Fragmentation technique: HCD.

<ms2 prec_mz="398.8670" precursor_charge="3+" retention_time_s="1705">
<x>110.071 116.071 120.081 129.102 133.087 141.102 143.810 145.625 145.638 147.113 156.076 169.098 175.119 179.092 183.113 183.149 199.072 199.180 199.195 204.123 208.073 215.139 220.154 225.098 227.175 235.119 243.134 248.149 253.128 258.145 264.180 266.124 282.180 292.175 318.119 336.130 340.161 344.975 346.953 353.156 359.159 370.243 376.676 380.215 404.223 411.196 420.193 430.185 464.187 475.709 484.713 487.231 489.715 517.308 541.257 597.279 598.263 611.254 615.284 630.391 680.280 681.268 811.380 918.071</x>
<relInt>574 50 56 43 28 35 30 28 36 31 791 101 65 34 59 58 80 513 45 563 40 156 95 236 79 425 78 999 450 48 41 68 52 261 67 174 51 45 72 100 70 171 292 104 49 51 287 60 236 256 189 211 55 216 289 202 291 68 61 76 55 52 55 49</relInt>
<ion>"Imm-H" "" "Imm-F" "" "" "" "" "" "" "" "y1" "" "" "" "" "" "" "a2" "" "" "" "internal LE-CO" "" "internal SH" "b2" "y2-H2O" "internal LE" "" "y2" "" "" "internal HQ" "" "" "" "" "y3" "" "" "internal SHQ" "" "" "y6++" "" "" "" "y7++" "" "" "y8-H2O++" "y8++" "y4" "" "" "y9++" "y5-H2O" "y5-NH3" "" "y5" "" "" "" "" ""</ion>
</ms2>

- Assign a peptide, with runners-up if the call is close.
    ILESHQFSPH - 0.99

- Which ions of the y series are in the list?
  y1, y2, y3, y4, y5, y6, y7, y8 and y9.

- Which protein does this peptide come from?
  Homeobox protein SIX1 (SIX1, Q15475), residues 69 to 78; number of other genes with the same peptide: 1.